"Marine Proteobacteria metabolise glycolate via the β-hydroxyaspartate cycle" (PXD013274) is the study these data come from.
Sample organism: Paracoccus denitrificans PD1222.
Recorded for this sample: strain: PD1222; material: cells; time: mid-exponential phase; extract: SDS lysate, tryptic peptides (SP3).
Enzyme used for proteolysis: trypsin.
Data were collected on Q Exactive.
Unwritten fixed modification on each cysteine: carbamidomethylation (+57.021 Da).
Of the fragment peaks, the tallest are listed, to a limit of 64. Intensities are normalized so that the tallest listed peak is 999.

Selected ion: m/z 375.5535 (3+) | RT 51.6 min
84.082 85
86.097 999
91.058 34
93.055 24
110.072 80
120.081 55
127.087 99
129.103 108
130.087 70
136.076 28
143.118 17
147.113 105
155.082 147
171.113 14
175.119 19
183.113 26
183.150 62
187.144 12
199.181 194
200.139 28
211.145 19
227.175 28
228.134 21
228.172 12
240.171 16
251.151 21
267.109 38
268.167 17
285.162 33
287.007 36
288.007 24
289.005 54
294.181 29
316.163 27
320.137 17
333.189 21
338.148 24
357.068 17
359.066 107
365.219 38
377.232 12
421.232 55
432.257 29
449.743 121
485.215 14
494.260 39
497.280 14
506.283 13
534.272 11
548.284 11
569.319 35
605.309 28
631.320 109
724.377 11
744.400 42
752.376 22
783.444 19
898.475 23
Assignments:
147.113 y(1)+
294.181 y(2)+
365.219 y(3)+
183.113 y(3)++
494.260 y(4)+
631.320 y(5)+
316.163 y(5)++
744.400 y(6)+
421.232 y(7)++
898.475 y(8)+
449.743 y(8)++
506.283 y(9)++
227.175 b(2)+
129.103 y(1)-H2O+
130.087 y(1)-NH3+
497.280 y(9)-H2O++
199.181 a(2)+
127.087 internal GP-CO
143.118 internal LG-CO
155.082 internal GP
171.113 internal LG
183.150 internal PI-CO
211.145 internal PI
251.151 internal IH
267.109 internal HE
268.167 internal LGP
320.137 internal HEA-H2O
338.148 internal HEA
485.215 internal HEAF
548.284 internal PIHEA
84.082 immonium K-NH3
86.097 immonium L/I
110.072 immonium H
120.081 immonium F
Sequences that fit:
1. LLGPIHEAFK | almost certain, 99%
Precursor mass error: -0.3 ppm; Matched intensity: 81%; Bonds covered: 9 of 9; Source protein: Peptidase S49 (Pden_2309, A1B4F6); Residues: 166-175; Taxon: Paracoccus denitrificans; Measured neutral mass: 1123.639 Da; Residues whose order the peaks leave open: none